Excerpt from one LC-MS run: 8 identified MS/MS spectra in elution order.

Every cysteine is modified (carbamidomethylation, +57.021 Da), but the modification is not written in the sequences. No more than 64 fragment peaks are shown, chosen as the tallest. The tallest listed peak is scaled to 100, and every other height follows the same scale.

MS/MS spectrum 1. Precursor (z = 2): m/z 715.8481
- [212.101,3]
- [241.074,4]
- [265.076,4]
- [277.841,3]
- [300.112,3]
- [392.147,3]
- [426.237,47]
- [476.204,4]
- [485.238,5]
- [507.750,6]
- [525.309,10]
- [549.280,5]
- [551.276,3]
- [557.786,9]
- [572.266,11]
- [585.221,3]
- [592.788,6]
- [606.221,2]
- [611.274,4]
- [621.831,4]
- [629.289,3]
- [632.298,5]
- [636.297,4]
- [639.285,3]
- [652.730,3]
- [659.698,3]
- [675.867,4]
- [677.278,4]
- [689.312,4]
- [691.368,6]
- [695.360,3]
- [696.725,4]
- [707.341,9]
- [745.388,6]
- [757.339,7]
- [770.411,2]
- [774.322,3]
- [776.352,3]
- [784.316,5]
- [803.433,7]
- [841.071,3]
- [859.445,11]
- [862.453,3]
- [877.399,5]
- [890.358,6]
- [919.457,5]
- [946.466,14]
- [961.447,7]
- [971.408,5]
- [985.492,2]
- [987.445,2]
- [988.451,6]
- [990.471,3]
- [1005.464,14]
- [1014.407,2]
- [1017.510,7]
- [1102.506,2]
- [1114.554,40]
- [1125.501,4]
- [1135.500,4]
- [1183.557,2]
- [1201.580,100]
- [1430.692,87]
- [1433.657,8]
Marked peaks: 525.309 y5 | 745.388 y7 | 859.445 y9 | 946.466 y10 | 1017.510 y11 | 1114.554 y12 | 557.786 y12++ | 1201.580 y13 | 485.238 b5 | 572.266 b6 | 629.289 b7 | 1005.464 b11 | 1102.506 b12 | 549.280 y12-NH3++ | 592.788 y13-NH3++ | 212.101 b2-H2O | 611.274 b7-H2O | 987.445 b11-H2O | 988.451 b11-NH3 | 707.341 p-NH3++ | 1430.692 p
Potential peptides:
  TQSPASGGGYVPPGR [almost certain, 99%]
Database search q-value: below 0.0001

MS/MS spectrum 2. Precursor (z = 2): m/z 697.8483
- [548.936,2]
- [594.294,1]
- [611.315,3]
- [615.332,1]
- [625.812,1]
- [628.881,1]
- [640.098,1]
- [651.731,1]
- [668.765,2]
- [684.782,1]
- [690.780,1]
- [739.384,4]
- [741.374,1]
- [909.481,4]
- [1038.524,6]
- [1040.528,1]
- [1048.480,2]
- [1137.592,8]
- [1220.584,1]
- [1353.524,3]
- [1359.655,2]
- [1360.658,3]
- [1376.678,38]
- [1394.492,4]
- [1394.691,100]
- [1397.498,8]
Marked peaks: 611.315 y5 | 739.384 y6 | 909.481 y8 | 1038.524 y9 | 1137.592 y10 | 1220.584 b11 | 594.294 y5-NH3 | 1394.691 p
Potential peptides:
  EQVEGLQGHLER [highly likely, 90%]
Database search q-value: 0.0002

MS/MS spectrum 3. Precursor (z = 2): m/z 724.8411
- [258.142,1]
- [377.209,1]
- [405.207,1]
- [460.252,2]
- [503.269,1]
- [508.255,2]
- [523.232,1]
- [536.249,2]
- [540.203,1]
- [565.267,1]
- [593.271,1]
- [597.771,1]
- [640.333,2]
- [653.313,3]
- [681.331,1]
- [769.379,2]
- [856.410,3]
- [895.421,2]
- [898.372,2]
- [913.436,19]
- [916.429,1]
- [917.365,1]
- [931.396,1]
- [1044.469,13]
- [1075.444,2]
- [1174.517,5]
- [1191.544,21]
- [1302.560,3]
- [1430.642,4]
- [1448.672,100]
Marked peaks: 503.269 y4 | 640.333 y5 | 769.379 y6 | 856.410 y7 | 913.436 y8 | 1044.469 y9 | 1191.544 y10 | 681.331 y12++ | 258.142 b3 | 405.207 b4 | 536.249 b5 | 593.271 b6 | 1075.444 b10 | 1174.517 b11 | 1302.560 b12 | 895.421 y8-H2O | 508.255 a5 | 1448.672 p
Potential peptides:
  SGIFMGSEHEVQK [almost certain, 99%]
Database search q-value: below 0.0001

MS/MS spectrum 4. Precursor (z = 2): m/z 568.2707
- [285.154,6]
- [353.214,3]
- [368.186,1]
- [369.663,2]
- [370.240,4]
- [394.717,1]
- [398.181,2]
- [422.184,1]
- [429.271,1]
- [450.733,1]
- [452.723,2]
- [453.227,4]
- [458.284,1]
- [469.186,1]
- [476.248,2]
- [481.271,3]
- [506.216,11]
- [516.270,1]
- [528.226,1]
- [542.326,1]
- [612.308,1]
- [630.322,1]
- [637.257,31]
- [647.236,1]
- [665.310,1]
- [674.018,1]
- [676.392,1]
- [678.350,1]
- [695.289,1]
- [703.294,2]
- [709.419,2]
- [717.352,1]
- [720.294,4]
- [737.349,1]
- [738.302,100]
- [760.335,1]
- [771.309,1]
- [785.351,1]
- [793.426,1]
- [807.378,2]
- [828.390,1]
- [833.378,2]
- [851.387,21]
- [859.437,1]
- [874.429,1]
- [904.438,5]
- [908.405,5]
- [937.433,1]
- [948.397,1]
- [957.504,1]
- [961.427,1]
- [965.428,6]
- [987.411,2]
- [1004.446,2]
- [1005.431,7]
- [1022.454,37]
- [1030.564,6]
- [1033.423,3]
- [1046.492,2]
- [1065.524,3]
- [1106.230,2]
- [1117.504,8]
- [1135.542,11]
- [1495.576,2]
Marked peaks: 506.216 y4 | 637.257 y5 | 738.302 y6 | 851.387 y7 | 965.428 y8 | 1022.454 y9 | 285.154 b3 | 630.322 b6 | 717.352 b7 | 961.427 b9 | 720.294 y6-H2O | 833.378 y7-H2O | 948.397 y8-NH3 | 1004.446 y9-H2O | 1005.431 y9-NH3 | 481.271 b5-H2O | 612.308 b6-H2O | 828.390 b8-H2O
Potential peptides:
  IGNITMSEDR [almost certain, 99%]
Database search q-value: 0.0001

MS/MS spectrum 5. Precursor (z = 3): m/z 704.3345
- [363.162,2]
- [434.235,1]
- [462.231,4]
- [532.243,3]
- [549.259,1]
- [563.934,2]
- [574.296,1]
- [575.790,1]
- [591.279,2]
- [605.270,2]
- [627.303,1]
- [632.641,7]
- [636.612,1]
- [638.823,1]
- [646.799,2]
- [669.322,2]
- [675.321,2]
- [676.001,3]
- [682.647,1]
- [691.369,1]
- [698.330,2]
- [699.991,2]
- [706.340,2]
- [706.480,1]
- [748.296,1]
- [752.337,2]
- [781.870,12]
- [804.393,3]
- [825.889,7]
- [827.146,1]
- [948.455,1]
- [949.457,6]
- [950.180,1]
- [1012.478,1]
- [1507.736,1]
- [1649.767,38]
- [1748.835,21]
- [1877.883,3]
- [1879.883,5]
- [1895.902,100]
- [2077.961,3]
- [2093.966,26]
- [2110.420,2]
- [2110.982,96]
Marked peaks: 804.393 y7 | 781.870 y14++ | 1649.767 y15 | 1748.835 y16 | 1895.902 y17 | 948.455 y17++ | 632.641 y17+++ | 1012.478 y18++ | 675.321 y18+++ | 363.162 b3 | 462.231 b4 | 549.259 b5 | 1877.883 y17-H2O | 434.235 a4 | 698.330 p-H2O+++ | 2110.982 p
Potential peptides:
  SQFVSGTEEDKVNVCVGQK [highly likely, 90%]
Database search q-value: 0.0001

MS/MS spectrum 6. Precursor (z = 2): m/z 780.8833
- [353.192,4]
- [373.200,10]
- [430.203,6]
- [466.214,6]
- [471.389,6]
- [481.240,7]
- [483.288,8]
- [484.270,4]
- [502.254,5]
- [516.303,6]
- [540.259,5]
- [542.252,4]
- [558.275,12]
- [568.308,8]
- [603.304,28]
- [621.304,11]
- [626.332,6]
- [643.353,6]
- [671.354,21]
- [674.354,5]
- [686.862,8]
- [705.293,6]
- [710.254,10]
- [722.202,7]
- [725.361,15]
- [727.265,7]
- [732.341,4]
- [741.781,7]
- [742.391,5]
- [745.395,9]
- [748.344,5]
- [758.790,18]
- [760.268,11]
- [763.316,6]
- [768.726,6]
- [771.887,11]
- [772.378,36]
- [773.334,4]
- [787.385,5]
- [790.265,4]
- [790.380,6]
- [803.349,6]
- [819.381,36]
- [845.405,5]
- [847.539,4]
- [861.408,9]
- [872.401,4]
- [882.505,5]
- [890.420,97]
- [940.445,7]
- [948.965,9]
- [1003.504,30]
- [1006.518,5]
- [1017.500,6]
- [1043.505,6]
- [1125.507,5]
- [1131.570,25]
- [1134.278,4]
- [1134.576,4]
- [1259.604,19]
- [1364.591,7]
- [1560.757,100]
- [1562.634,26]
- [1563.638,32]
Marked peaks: 502.254 y5 | 603.304 y6 | 732.341 y7 | 819.381 y8 | 890.420 y9 | 1003.504 y10 | 1131.570 y11 | 1259.604 y12 | 686.862 y13++ | 558.275 b5 | 671.354 b6 | 742.391 b7 | 872.401 y9-H2O | 621.304 y12-H2O++ | 540.259 b5-H2O | 725.361 b7-NH3 | 940.445 b9-H2O | 771.887 p-H2O++ | 772.378 p-NH3++ | 1560.757 p | 483.288 internal IQQI
Potential peptides:
  GMIQQIASETPNSGK [almost certain, 99%]
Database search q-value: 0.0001

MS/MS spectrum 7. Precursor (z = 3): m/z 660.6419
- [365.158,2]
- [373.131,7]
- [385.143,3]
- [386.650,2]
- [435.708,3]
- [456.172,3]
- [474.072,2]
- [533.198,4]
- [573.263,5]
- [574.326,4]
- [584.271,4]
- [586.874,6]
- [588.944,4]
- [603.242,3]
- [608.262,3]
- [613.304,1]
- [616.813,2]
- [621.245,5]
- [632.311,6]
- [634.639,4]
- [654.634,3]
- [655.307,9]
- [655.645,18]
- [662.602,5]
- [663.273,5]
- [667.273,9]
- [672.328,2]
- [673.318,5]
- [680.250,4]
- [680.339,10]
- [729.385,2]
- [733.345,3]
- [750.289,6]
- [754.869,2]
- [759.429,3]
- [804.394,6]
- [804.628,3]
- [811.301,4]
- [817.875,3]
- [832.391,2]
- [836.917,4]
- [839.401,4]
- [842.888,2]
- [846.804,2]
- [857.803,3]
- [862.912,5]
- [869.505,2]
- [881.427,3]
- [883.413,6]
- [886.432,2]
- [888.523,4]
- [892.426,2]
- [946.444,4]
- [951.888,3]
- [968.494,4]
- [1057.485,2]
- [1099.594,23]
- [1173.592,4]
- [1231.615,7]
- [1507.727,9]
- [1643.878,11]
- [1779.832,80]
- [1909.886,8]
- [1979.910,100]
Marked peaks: 1099.594 y10 | 680.339 y12++ | 804.394 y14++ | 1779.832 y16 | 373.131 b4 | 621.245 b6 | 750.289 b7 | 869.505 y8-H2O | 456.172 b5-H2O | 603.242 b6-H2O | 654.634 p-H2O+++ | 1979.910 p
Potential peptides:
  AEGDTFEMPDSVKPTLDK [highly likely, 90%]
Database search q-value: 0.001

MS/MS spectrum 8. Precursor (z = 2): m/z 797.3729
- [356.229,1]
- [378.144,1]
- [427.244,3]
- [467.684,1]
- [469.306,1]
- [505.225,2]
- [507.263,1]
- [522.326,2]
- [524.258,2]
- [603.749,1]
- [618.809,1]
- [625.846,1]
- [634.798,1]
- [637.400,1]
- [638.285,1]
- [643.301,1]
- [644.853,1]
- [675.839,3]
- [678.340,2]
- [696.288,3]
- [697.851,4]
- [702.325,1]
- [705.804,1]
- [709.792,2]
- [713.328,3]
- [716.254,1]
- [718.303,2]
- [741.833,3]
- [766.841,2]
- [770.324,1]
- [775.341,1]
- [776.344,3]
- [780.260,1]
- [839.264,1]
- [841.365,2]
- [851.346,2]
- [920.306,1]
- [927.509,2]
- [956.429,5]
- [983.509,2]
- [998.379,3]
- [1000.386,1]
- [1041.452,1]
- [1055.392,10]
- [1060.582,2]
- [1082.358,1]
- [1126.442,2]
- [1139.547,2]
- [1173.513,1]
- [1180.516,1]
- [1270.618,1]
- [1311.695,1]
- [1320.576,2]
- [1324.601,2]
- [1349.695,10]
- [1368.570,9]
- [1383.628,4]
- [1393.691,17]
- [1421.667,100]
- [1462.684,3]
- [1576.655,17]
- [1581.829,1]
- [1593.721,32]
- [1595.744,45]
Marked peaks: 678.340 y6 | 956.429 y8 | 1324.601 y12 | 1421.667 y13 | 702.325 y13-H2O++
Potential peptides:
  ATPGPVDDYMASLEK [highly likely, 85%]
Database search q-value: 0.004

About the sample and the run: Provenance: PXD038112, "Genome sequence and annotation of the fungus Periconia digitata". The sample comes from Periconia digitata. Proteomic data were generated to support genome annotation of the fungus Periconia digitata, grown in several liquid media. Mycelium proteins were extracted sequentially with different buffers and analysed by LC-MS/MS. Experimental condition: strain: Y3 (CNCM I-4278); material: mycelium. Digestion of the proteins employed trypsin. These spectra were measured on timsTOF Pro.